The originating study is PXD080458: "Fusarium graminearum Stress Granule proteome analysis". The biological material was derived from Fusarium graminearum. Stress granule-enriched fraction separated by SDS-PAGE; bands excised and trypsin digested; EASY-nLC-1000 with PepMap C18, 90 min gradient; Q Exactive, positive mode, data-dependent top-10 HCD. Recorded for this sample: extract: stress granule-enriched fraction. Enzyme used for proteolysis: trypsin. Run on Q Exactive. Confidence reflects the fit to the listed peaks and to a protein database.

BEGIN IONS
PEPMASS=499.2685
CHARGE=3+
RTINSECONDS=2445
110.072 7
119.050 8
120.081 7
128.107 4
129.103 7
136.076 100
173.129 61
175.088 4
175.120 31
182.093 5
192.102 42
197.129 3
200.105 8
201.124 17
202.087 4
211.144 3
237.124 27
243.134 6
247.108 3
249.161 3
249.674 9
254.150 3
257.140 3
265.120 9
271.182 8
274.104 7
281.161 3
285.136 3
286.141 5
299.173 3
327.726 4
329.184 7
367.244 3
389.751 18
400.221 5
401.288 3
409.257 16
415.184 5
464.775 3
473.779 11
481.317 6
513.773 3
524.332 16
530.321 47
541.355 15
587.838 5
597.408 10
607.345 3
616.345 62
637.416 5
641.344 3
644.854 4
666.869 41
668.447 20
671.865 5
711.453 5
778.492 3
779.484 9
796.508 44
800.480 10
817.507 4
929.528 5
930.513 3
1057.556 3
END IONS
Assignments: y1 at 175.120 | y4 at 541.355 | y4²⁺ at 271.182 | y5²⁺ at 327.726 | y6 at 817.507 | y6²⁺ at 409.257 | y7²⁺ at 473.779 | y8²⁺ at 530.321 | y9²⁺ at 587.838 | y10²⁺ at 616.345 | y11²⁺ at 666.869 | b2 at 265.120 | y4-NH3 at 524.332 | y5-NH3 at 637.416 | y6-NH3 at 800.480 | y7-NH3 at 929.528 | y7-H2O²⁺ at 464.775 | y10-H2O²⁺ at 607.345 | b2-H2O at 247.108 | a2 at 237.124 | int. IP at 211.144 | int. LE at 243.134 | int. TGD at 274.104 | int. GDL at 286.141 | int. PLR at 367.244 | int. GDLE at 415.184 | Y immonium at 136.076
Best match: YTGDLEYIPLRR
Probability correct: 99%
Theoretical neutral mass: 1494.7831 Da
Bond coverage: 9 of 11
Protein: Peptidase A1 domain-containing protein (FUG_LOCUS296805, A0A4V6J9D1)
Taxon: Gibberella zeae
Neutral mass: 1494.784 Da
Residues the ladder does not order: P9-R11
Another precursor seems to contribute: TVQAVPLLR, charge 2, m/z 498.81; its peaks: b2 at 201.124 | b3 at 329.184 | b4 at 400.221 | y3 at 401.288 | y5 at 597.408 | y6 at 668.447 | y7 at 796.508